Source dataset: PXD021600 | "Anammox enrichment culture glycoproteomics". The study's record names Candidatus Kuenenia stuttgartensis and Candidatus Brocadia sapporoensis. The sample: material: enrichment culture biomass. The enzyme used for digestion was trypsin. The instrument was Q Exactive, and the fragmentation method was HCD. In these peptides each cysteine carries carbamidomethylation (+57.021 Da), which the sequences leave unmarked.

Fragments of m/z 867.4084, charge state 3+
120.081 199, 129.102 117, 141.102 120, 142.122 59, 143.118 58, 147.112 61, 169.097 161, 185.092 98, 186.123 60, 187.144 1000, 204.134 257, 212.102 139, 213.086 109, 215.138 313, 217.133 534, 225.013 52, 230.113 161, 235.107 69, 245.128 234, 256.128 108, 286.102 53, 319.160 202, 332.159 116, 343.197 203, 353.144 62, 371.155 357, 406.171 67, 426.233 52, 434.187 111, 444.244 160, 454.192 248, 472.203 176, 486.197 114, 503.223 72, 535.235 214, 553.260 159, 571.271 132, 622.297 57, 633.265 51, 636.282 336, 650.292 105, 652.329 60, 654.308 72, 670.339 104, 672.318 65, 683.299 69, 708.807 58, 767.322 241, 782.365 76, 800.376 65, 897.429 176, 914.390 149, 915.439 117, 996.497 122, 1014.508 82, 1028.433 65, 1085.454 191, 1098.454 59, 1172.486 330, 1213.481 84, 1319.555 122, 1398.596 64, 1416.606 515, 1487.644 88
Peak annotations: 120.081 -> F immonium, 129.102 -> y1-18, 141.102 -> int(PA-28), 147.112 -> y1, 169.097 -> int(PA), 186.123 -> y2-18, 187.144 -> a2, 204.134 -> y2, 212.102 -> int(QT-18), 215.138 -> b2, 217.133 -> int(PF-28), 230.113 -> int(QT), 235.107 -> int(FS), 245.128 -> int(PF), 256.128 -> int(PAS), 319.160 -> y3, 332.159 -> int(PFS), 343.197 -> b3, 371.155 -> int(PASD), 406.171 -> int(FSGN), 426.233 -> b4-18, 434.187 -> y4, 444.244 -> b4, 472.203 -> int(PASDT), 503.223 -> int(PFSGN), 535.235 -> y5, 571.271 -> int(PASDTV), 636.282 -> y6, 650.292 -> int(PFSGNF), 708.807 -> y13^2, 767.322 -> y7, 897.429 -> b9-18, 914.390 -> y8, 915.439 -> b9, 996.497 -> b10-18, 1014.508 -> b10, 1028.433 -> y9, 1085.454 -> y10, 1172.486 -> y11, 1319.555 -> y12, 1398.596 -> y13-18, 1416.606 -> y13, 1487.644 -> y14
Candidate sequences:
1. TIQTPASDTVVAPFSGNFMTTDDGK, probability 99%
Modified residues: none
Elemental formula: C112H174N28O41S
Theoretical neutral mass: 2599.2112 Da
Mass error: -3.0 ppm
Matched intensity: 82%
Bond coverage: 19 of 24
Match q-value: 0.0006
Protein's organism: Kuenenia stuttgartiensis
Residues whose order the peaks leave open: T1-I2, P5-T9